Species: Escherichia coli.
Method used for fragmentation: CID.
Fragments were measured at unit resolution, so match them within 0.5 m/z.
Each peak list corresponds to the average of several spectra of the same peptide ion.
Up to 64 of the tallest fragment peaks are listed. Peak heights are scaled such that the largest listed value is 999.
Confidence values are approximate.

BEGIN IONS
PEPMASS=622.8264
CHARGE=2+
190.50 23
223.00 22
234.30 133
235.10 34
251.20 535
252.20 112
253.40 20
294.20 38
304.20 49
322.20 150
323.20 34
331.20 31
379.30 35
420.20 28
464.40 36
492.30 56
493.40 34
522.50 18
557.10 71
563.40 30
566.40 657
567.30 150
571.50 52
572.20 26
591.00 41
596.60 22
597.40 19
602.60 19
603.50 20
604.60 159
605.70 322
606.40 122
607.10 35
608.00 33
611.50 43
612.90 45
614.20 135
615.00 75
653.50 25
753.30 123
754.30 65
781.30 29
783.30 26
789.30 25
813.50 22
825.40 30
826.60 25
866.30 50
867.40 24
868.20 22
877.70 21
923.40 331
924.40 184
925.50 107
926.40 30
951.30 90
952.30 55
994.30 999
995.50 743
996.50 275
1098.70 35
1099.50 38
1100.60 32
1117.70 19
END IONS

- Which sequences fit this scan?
  * IHAGLEC[Carbamidomethyl]GLFK (99%)

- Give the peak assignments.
  m/z 223.00: a2
m/z 251.20: b2
m/z 304.20: b3-H2O
m/z 322.20: b3
m/z 379.30: b4
m/z 492.30: b5
m/z 566.40: y10²⁺
m/z 753.30: y6
m/z 754.30: y6 iso1
m/z 781.30: b7
m/z 866.30: y7
m/z 867.40: y7 iso1
m/z 923.40: y8
m/z 924.40: y8 iso1
m/z 951.30: b9
m/z 952.30: b9 iso1
m/z 994.30: y9

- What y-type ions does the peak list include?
  y6, y7, y8, y9 and y10.

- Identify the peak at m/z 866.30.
  Identity of m/z 866.30: y7 - the last 7 residues (LECGLFK), charge 1+.

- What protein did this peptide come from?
  Cytosol non-specific dipeptidase (pepD, P15288), residues 428 to 438.